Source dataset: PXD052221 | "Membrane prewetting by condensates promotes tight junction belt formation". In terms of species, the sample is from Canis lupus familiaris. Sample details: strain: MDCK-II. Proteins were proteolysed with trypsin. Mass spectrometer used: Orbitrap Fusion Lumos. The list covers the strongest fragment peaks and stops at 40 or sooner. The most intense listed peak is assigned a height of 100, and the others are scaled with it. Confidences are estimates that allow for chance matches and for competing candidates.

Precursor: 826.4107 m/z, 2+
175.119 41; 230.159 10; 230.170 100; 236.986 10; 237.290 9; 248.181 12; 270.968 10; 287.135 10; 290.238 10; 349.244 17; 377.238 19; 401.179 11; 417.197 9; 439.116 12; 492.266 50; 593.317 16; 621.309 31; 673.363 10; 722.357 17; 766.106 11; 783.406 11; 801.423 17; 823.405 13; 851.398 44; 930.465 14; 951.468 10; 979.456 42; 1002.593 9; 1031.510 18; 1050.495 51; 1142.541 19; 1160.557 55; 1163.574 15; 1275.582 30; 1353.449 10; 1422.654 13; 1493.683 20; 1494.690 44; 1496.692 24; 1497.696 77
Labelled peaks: [(175.12, "y1"), (673.36, "y6"), (801.42, "y7"), (930.47, "y8"), (1031.51, "y9"), (1160.56, "y10"), (1275.58, "y11"), (377.24, "b1"), (492.27, "b2"), (621.31, "b3"), (722.36, "b4"), (851.40, "b5"), (979.46, "b6"), (1050.50, "b7"), (1163.57, "b8"), (287.14, "y2-NH3"), (401.18, "y3-NH3"), (783.41, "y7-H2O"), (1142.54, "y10-H2O"), (349.24, "a1"), (593.32, "a3"), (823.41, "a5"), (951.47, "a6"), (230.17, "tag ion")]
Top candidate: [TMT6plex]-FDETEQALANER
Confidence in the match: 0.99
Not ruled out: n/a
Chemical formula: C67[13C]4H111N18[15N]O26
Calculated monoisotopic mass: 1650.8052 Da
Precursor mass error: +1.0 ppm
Backbone bonds with an ion: 9 of 11
Organism: Canis lupus
Measured neutral mass: 1650.807 Da
Order taken from the database: A9-E11